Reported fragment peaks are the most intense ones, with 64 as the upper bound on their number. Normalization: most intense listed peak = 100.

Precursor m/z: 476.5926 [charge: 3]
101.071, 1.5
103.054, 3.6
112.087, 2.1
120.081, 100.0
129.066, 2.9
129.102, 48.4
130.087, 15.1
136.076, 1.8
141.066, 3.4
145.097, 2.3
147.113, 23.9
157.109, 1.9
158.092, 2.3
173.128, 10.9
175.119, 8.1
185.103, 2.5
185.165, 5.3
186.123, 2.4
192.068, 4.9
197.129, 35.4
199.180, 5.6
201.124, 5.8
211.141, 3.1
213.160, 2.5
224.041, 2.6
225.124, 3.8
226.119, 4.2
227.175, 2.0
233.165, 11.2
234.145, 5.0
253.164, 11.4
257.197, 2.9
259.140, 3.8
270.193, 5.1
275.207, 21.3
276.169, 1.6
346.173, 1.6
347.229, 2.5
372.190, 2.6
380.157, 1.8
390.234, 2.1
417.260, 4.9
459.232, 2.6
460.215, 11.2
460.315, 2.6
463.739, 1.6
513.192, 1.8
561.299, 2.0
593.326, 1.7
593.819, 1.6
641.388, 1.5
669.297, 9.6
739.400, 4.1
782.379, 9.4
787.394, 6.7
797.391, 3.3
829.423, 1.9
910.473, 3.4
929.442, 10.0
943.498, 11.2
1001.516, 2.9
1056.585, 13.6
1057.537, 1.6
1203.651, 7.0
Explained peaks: 101.071: immonium Q | 112.087: immonium R-17 | 120.081: immonium F | 129.102: y1-18 | 130.087: y1-17 | 147.113: y1 | 197.129: a2 | 225.124: b2 | 257.197: y2-18 | 270.193: int. IR | 275.207: y2 | 372.190: b3 | 390.234: y3 | 417.260: int. FIR | 463.739: y8-17^2+ | 513.192: int. PEGND | 561.299: y5 | 593.326: y10-18^2+ | 593.819: y10-17^2+ | 787.394: y7 | 943.498: y8 | 1056.585: y9 | 1203.651: y10
Assignment: [-17.0265]-QLFIRPEGNDKK, almost certain
Molecular formula: C64H102N18O19; Bond coverage: 8 of 11; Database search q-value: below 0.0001; Protein match: Phosphoenolpyruvate carboxykinase (ATP) (pckA, P54418); Residues: 136-147; Observed mass: 1426.756 Da; Order taken from the database: Q1-L2, P6-E7, G8-N9

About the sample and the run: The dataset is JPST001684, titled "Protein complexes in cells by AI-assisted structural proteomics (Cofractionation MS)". Sampled organism(s): Bacillus subtilis subsp. subtilis str. 168. Experimental condition: strain: 168. Digestion: trypsin. Instrument for these spectra: Q Exactive.